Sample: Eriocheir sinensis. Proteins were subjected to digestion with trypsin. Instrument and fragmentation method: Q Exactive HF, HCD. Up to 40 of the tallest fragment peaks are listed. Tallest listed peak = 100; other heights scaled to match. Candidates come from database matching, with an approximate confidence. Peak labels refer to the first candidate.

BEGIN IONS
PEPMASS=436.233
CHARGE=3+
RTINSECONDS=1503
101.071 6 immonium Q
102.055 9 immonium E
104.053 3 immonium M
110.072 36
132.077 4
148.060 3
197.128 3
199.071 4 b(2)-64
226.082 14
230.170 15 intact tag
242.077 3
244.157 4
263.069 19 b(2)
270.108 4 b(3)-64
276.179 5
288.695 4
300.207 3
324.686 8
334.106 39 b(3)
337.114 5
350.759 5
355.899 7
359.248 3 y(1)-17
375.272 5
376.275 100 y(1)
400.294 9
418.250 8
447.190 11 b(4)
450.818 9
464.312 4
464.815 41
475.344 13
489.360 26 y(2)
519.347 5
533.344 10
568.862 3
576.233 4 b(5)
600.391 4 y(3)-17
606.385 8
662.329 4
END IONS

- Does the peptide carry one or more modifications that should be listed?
  Affirmative: oxidation on M1 and a TMT 6/10/11-plex tag on K9.

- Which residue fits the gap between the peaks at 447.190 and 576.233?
  Observed difference: 129.043. Matching residue: glutamate (E). Residue mass: 129.043.

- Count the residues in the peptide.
  9 residues long.

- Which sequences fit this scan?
  #1 M(+15.99)DALENQLK(+229.16) | firm

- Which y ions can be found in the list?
  y1 and y2.

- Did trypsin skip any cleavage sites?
  None.

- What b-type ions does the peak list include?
  b2, b3, b4 and b5.

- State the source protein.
  Tropomyosin (A4URH3), residues 141 to 149.